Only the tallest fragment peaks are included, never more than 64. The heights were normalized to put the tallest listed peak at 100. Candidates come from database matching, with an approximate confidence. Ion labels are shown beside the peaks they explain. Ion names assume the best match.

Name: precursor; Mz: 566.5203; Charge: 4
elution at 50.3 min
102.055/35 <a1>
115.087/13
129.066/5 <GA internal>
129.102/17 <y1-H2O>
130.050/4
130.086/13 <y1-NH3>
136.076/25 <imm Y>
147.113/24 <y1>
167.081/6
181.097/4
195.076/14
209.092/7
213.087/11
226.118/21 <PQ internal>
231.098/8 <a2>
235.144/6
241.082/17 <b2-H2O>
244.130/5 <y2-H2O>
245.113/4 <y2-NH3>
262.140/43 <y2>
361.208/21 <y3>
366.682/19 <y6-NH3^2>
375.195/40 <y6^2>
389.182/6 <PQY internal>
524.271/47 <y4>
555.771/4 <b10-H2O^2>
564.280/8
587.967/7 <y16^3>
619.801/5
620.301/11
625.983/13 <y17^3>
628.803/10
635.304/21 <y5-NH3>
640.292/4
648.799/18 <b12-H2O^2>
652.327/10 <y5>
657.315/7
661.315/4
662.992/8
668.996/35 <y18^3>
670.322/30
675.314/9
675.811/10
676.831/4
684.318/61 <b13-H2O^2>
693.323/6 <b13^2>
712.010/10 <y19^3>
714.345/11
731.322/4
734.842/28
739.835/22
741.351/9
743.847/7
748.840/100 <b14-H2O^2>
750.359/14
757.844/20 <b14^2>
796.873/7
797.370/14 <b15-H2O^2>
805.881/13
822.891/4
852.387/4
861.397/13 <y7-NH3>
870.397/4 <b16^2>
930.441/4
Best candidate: EEENTVGRRGEGAEPQYVDK
P(correct): 99%
Mods: none
Chemical formula: C93H147N29O37
Explained intensity: 70%
Bonds covered: 11 of 19
Protein: Fructosamine-3-kinase (FN3K, Q9H479)

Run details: Sample: Homo sapiens. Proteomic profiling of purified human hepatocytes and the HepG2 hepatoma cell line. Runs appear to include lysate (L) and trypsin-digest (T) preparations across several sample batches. Recorded for this sample: method: Q Exactive, LC-MS/MS. Protease for the digest: trypsin. Fragmentation technique: HCD.